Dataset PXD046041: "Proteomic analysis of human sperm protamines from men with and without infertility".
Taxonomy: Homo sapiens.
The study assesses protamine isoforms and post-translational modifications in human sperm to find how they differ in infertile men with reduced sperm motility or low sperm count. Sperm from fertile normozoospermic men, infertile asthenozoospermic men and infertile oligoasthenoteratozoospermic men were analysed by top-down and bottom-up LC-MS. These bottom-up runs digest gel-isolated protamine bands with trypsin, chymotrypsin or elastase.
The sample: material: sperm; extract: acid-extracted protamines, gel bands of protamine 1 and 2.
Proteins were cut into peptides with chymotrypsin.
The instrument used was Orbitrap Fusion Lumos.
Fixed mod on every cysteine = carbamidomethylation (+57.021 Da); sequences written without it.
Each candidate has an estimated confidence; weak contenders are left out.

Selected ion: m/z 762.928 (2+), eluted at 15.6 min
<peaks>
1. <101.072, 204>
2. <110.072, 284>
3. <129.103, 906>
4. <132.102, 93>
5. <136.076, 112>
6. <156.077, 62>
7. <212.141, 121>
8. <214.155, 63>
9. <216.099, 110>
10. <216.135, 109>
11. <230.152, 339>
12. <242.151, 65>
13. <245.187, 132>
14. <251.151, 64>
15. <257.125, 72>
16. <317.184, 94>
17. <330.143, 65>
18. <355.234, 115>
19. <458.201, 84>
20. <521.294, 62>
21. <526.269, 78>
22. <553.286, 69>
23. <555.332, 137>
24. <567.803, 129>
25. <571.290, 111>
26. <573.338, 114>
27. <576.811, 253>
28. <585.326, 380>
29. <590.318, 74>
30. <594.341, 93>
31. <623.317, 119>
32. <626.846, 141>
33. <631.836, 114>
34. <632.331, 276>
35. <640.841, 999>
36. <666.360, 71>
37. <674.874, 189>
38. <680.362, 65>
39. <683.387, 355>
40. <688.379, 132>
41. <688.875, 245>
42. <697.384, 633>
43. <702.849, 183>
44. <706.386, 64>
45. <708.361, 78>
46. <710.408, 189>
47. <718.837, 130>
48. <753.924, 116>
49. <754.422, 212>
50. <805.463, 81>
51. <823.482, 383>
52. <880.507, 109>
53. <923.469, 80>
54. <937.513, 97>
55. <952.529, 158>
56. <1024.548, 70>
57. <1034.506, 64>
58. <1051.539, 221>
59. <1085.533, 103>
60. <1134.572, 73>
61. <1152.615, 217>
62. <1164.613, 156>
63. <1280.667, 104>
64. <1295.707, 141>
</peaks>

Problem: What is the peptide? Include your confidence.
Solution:
1. TKSKQHLGGSQQLL 99%

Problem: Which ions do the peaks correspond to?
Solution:
immonium Q: 101.072
immonium H: 110.072
y1: 132.102
b2-H2O: 212.141
int. QL-CO: 214.155
int. SQ: 216.099
int. KS: 216.135
b2: 230.152
int. QL: 242.151
y2: 245.187
int. HL: 251.151
int. QQ: 257.125
b3: 317.184
int. GGSQ: 330.143
y3-H2O: 355.234
b5-H2O: 555.332
b11-H2O(2+): 567.803
b5: 573.338
b11(2+): 576.811
b12-H2O(2+): 631.836
b12-NH3(2+): 632.331
b12(2+): 640.841
b13-H2O(2+): 688.379
b13-NH3(2+): 688.875
b13(2+): 697.384
p-H2O(2+): 753.924
p-NH3(2+): 754.422
b7-H2O: 805.463
b7: 823.482
b8: 880.507
b9: 937.513
y9: 952.529
b10: 1024.548
b11: 1152.615
b12: 1280.667
y12: 1295.707

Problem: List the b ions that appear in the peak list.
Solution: b2, b3, b5, b7, b8, b9, b10, b11, b12 and b13.

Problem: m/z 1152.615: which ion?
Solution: m/z 1152.615 corresponds to b11, i.e. the first 11 residues (TKSKQHLGGSQ), charge 1+.

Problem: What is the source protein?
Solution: Semenogelin-2 (SEMG2, Q02383), residues 94 to 107.

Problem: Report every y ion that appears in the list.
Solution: y1, y2, y9 and y12.